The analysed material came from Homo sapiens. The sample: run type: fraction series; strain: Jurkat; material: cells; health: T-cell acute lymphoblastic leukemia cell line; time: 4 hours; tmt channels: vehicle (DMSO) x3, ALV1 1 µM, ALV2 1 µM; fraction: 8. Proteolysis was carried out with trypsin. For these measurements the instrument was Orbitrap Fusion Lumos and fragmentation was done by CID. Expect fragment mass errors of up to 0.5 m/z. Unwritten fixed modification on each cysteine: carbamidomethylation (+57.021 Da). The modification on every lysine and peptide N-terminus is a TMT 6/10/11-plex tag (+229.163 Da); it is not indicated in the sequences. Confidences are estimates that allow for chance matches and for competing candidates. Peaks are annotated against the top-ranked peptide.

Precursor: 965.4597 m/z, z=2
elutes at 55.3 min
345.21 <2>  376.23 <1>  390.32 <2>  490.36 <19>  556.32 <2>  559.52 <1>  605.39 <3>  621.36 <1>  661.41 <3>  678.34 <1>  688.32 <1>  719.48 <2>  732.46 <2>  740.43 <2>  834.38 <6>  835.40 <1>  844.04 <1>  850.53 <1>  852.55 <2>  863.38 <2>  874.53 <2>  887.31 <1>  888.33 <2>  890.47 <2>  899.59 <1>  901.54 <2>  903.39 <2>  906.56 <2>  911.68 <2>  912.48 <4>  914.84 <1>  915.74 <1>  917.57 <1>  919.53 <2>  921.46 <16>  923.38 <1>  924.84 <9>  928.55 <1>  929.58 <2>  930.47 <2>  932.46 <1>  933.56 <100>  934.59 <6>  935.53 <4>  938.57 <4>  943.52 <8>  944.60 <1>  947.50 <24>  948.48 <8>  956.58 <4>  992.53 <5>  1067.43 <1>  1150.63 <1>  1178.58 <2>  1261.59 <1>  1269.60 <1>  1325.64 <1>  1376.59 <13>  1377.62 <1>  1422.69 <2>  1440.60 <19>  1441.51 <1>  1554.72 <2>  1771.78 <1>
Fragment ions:
y2+ 490.36
y3+ 605.39
b4+ 661.41
b6+ 863.38
y5-NH3+ 921.46
y5+ 938.57
p-H2O++ 956.58
b7+ 992.53
b8+ 1178.58
b9+ 1325.64
b10+ 1440.60
b10+ iso1 1441.51
b11+ 1554.72
Sequence: STNEAMEWM(+15.99)N(+0.98)NK
Estimated probability: 98%
PTMs: oxidation on M9 and deamidation on N10
Elemental formula: C75[13C]8H130N18[15N]2O28S2
Monoisotopic mass: 1928.9014 Da
Error: +1.8 ppm
Share of listed intensity explained: 25%
Protein match: Heat shock 70 kDa protein 4 (HSPA4, P34932)
Organism: Homo sapiens
Measured neutral mass: 1928.905 Da
Order taken from the database: S1-E4, A5-M6